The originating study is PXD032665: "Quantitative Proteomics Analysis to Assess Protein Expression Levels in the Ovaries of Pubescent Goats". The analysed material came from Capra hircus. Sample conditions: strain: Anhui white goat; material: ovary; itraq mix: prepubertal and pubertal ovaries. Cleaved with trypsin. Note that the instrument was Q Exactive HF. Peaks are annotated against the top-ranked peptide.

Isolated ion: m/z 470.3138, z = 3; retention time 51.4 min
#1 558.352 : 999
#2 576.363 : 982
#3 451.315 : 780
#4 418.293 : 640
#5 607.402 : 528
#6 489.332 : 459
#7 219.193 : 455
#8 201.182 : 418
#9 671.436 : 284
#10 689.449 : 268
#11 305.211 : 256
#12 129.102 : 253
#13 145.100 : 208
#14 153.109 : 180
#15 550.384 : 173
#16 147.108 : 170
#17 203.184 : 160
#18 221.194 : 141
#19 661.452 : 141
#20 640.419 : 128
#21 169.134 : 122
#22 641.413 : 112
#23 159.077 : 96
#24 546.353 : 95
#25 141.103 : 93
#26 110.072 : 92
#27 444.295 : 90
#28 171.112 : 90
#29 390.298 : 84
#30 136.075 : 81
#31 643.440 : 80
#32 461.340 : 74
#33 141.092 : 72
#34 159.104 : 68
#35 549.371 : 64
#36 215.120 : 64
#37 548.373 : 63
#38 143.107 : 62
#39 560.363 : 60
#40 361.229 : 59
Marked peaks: 451.315 y1, 550.384 y2, 607.402 y3, 418.293 b1, 489.332 b2, 576.363 b3, 689.449 b4, 558.352 b3-H2O, 671.436 b4-H2O, 390.298 a1, 461.340 a2, 548.373 a3, 661.452 a4, 159.077 internal AS, 171.112 internal IG, 305.211 intact tag
Interpretation: (itraq8)-LASIIGVK(itraq8)
Chance of being right: 99%
Modifications: an iTRAQ 8-plex tag on the N-terminus and an iTRAQ 8-plex tag on K8 | Molecular formula: C51[13C]14H117N15[15N]2O16 | Precursor error: -5.6 ppm | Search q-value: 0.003 | Observed mass: 1407.920 Da